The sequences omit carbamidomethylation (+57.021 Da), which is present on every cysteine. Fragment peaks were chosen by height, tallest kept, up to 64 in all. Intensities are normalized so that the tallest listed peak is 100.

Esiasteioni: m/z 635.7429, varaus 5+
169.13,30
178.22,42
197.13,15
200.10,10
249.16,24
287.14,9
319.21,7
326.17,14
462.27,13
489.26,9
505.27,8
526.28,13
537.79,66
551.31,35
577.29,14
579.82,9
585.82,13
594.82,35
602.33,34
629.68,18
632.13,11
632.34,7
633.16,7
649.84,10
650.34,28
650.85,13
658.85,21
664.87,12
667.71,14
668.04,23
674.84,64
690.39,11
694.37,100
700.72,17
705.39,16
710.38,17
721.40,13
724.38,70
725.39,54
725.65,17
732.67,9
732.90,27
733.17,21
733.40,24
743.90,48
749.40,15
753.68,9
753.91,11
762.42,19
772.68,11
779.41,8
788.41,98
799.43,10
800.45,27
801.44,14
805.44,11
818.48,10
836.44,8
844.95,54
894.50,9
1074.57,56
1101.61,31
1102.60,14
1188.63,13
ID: SCGLHQLLRGPEVQLVAQSPWLKDSLSR (prob. 90%)
Elemental formula: C139H228N42O41S | Precursor error: +0.4 ppm | Intensity explained: 49% | Bonds covered: 12 of 27 | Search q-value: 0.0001 | Precursor neutral mass: 3173.678 Da
Matched peaks: 200.10 is internal AQ | 287.14 is internal AQS | 326.17 is internal PEV | 462.27 is y4+ | 551.31 is y9++ | 577.29 is y5+ | 585.82 is y10-H2O++ | 594.82 is y10++ | 649.84 is y11-H2O++ | 650.34 is y11-NH3++ | 658.85 is y11++ | 674.84 is b12++ | 694.37 is y12++ | 705.39 is y6+ | 724.38 is b13++ | 743.90 is y13++ | 788.41 is b14++ | 800.45 is y14++ | 818.48 is y7+ | 836.44 is b15-NH3++ | 844.95 is b15++ | 1101.61 is y9+ | 1188.63 is y10+

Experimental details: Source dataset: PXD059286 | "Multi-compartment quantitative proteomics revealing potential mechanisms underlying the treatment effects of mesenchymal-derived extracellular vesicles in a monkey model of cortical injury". Species sampled: Macaca mulatta. Sample details: material: depleted plasma; health: cortical injury of primary motor cortex; time: 14 days after injury (before second infusion). The proteins underwent trypsin digestion. Instrument and fragmentation method: Orbitrap Fusion Lumos, HCD.